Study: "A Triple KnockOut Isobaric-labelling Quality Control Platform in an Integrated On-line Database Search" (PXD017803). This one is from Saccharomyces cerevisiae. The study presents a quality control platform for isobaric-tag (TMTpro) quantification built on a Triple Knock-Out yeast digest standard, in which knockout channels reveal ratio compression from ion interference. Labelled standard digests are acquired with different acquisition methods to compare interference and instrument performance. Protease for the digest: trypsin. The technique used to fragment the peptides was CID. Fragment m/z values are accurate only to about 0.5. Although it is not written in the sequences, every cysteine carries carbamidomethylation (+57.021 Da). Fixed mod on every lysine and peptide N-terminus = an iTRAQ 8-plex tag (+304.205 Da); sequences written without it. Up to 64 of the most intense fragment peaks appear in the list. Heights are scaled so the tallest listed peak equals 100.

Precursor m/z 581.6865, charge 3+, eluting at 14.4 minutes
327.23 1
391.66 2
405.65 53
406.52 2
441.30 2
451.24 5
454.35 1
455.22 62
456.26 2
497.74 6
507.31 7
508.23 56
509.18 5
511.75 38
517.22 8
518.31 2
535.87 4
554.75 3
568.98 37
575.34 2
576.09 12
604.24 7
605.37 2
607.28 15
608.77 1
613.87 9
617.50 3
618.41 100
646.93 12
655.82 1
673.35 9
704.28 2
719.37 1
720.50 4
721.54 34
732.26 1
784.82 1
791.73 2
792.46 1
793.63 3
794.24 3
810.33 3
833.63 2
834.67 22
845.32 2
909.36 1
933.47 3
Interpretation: PDGVHVINVGK (0.99)
Modifications: only the fixed ones
Calculated monoisotopic mass: 1742.0300 Da
Backbone bonds with an ion: 8 of 10
Explained peaks: {"y1": 451.24, "y2": 508.23, "y3": 607.28, "y4": 721.54, "y6": 933.47, "y7^2+": 535.87, "y9^2+": 613.87, "b2": 517.22, "b4": 673.35, "b5": 810.33, "b5^2+": 405.65, "b6^2+": 455.22, "b7^2+": 511.75, "b8^2+": 568.98, "b9^2+": 618.41, "b10^2+": 646.93, "y4-NH3": 704.28, "y2 13C": 509.18, "b2 13C": 518.31}